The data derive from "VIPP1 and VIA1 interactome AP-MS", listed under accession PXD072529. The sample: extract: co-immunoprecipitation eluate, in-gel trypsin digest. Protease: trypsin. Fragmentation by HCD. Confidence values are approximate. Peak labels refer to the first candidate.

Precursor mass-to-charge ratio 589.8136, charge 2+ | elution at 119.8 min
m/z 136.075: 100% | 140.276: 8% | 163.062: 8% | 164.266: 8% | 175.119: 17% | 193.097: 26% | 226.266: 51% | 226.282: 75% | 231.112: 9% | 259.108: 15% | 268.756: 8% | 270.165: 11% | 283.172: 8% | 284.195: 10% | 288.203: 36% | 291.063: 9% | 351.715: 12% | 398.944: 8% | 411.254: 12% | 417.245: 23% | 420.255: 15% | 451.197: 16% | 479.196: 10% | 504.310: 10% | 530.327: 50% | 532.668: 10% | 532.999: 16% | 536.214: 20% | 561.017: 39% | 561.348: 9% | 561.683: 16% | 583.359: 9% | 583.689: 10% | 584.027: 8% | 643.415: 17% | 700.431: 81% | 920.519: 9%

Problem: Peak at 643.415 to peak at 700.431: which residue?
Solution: Measured gap 57.016 versus residue mass 57.021: a match to glycine (G).

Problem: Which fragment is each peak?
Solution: y1 (175.119), y2 (288.203), y3 (417.245), y4 (530.327), y5 (643.415), y6 (700.431), y8 (920.519), b2 (259.108), b4 (479.196), b5 (536.214), a2 (231.112), a4 (451.197), GLI internal (284.195), imm. Y (136.075)

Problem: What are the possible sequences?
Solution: (pyro)-QFGYGLIELR, high

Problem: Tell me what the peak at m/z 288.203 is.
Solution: m/z 288.203 is y2: the last 2 residues (LR), charge 1+.